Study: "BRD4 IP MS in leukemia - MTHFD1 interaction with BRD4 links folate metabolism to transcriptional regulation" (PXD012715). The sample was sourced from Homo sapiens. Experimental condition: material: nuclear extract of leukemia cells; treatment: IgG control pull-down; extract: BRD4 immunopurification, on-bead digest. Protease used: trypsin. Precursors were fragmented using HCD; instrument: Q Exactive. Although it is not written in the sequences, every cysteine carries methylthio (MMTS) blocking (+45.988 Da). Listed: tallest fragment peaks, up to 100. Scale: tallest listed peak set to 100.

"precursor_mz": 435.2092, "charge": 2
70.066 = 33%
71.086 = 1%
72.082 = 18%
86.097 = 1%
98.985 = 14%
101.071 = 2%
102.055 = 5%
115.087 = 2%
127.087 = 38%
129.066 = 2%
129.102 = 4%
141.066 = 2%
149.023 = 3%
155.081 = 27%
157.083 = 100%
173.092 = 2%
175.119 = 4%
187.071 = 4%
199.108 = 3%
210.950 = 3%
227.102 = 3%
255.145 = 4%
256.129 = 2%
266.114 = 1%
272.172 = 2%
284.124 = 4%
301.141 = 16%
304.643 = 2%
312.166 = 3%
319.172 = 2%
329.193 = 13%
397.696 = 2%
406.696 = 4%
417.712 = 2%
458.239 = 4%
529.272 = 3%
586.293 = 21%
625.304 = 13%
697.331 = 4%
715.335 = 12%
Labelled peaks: y1 +R (175.119); y2 +P (272.172); y3 +G (329.193); y4 +Q(deam) (458.239); y5 +A (529.272); y6 +G (586.293); y7 +E (715.335); y8 2+ +P (406.696); b2 +GP (155.081); b3 +E (284.124); y2-NH3 (255.145); y3-NH3 (312.166); y7-H2O (697.331); y8-H2O 2+ (397.696); b3-H2O (266.114); a2 (127.087); a3 (256.129); int(GA-CO) (101.071); int(GA) (129.066); int(EG) (187.071); int(PE-CO) (199.108); int(PE) (227.102); imm. P (70.066); imm. E (102.055)
Best hit: GPEGAQ(deam)GPR
Reliability: 99%
PTMs: deamidation on Q6
Error: -0.1 ppm
Bonds covered: 8 of 8
Protein match: Collagen alpha-1(II) chain (COL2A1, P02458)
Location: 384-392
Stretches of unproven order: none